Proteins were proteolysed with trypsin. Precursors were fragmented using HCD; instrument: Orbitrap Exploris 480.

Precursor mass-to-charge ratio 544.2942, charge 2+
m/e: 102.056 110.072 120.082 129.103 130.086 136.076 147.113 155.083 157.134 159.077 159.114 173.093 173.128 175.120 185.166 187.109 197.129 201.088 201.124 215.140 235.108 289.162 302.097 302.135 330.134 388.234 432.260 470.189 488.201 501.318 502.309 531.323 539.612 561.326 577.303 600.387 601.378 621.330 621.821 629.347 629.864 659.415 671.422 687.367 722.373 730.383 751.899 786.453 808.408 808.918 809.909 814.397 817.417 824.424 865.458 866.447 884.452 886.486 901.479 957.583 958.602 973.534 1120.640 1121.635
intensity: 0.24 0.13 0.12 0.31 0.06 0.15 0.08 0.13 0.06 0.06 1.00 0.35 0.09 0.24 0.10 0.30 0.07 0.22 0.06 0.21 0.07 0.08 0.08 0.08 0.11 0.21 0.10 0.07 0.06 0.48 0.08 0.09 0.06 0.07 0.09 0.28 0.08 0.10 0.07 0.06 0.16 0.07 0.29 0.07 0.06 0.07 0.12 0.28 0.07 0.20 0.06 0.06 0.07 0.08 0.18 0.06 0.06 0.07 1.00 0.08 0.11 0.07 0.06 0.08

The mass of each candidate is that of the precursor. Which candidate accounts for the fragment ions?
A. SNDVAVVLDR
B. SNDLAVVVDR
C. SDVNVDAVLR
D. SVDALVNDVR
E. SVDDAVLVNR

Answer E: SVDDAVLVNR.

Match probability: 99%
Ions assigned: 159.114 a2; 175.120 y1; 187.109 b2; 289.162 y2; 302.135 b3; 330.134 internal VDD; 388.234 y3; 470.189 b5-H2O; 488.201 b5; 501.318 y4; 600.387 y5; 671.422 y6; 786.453 y7; 884.452 y8-NH3; 901.479 y8